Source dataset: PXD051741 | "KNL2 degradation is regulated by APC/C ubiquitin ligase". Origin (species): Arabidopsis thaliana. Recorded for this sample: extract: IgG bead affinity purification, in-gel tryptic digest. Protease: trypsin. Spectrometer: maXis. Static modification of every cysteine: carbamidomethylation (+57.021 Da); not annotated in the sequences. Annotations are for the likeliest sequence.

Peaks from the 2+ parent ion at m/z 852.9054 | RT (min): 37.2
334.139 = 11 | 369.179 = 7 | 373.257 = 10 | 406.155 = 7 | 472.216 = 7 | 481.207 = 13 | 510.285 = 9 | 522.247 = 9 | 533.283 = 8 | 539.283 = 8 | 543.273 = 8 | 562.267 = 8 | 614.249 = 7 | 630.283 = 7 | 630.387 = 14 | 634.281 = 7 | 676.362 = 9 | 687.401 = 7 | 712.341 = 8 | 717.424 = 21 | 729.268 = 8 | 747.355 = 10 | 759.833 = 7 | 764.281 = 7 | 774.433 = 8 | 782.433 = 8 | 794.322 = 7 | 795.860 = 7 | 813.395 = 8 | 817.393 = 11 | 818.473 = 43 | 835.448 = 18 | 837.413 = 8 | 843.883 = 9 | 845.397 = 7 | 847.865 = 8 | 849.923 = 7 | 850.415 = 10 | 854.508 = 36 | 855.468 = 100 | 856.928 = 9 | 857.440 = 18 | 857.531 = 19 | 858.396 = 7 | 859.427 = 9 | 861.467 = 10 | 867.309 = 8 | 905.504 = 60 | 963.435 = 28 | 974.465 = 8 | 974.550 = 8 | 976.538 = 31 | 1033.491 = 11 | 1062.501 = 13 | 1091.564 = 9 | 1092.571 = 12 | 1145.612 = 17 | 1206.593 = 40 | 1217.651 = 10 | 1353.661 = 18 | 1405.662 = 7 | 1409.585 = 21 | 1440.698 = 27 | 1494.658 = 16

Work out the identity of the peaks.
373.257 y3; 630.387 y6; 717.424 y7; 818.473 y8; 905.504 y9; 976.538 y10; 1091.564 y11; 1206.593 y12; 1353.661 y13; 1440.698 y14; 614.249 b5; 729.268 b6; 712.341 y14-NH3++; 334.139 b3-H2O; 481.207 b4-H2O; 1092.571 y11 iso1

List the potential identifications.
YTSFDDASTSGTVVVR
ID confidence: firm
Looks chimeric with: LVSDTEVSELETNDR (2+, m/z 853.90): 634.281 y5; 963.435 y8; 1062.501 y9; 1494.658 y13